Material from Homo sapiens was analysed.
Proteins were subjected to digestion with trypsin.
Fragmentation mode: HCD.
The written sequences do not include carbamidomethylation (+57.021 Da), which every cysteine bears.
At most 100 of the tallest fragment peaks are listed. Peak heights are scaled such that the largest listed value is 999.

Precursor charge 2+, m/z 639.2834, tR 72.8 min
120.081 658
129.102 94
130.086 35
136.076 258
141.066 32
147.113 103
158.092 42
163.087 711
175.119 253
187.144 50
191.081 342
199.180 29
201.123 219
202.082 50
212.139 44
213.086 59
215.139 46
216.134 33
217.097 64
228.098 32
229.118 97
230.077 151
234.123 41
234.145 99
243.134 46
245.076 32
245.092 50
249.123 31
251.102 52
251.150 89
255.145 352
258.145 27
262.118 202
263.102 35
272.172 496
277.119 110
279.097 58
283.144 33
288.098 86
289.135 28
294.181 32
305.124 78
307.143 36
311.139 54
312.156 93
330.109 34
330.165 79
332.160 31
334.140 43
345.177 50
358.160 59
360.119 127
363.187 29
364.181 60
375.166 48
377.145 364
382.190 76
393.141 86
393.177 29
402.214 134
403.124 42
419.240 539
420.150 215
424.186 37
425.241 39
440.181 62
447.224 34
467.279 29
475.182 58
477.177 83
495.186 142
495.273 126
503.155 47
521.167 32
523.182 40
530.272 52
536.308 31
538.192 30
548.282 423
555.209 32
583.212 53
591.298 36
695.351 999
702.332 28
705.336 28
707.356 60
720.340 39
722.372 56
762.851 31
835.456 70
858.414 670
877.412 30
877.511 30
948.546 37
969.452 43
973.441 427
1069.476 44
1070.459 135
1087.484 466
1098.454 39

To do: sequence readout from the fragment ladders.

Neutral precursor mass: 1276.552 Da, from m/z 639.2834 at charge 2+.

y fragments, read from the C-terminus, starting with one water and one proton (19.018):
y1 175.119: +156.101 = R
y2 272.172: +97.053 = P
y3 419.240: +147.068 = F
y4 548.282: +129.042 = E
y5 695.351: +147.069 = F
y6 858.414: +163.063 = Y
y7 973.441: +115.027 = D
y8 1087.484: +114.043 = N
Delta (MH+ - last y): 190.08 = F with the terminal +43.01

b ladder, starting at 1.007 for a proton, read from the N-terminus:
b1 191.081: +190.074 = F with the terminal +43.01
b2 305.124: +114.043 = N
b3 420.150: +115.026 = D
b4 583.212: +163.062 = Y

The match is (+43.01)-FNDYFEFPR (calculated mass 1276.551 Da).

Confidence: near certain, 99%
Explained peaks:
ion	m/z
y1	175.119
y2	272.172
y3	419.240
y4	548.282
y5	695.351
y6	858.414
y7	973.441
y8	1087.484
b1	191.081
b2	305.124
b3	420.150
b4	583.212
y1-NH3	158.092
y2-NH3	255.145
y3-NH3	402.214
y4-H2O	530.272
y8-H2O	1069.476
y8-NH3	1070.459
b2-NH3	288.098
b3-NH3	403.124
a1	163.087
int. ND-CO	202.082
int. ND	230.077
int. FE-CO	249.123
int. DY-CO	251.102
int. FE	277.119
int. DY	279.097
int. YF-CO	283.144
int. YF	311.139
int. NDY	393.141
int. FEF	424.186
int. YFE	440.181
int. DYFE	555.209
immonium F	120.081
immonium Y	136.076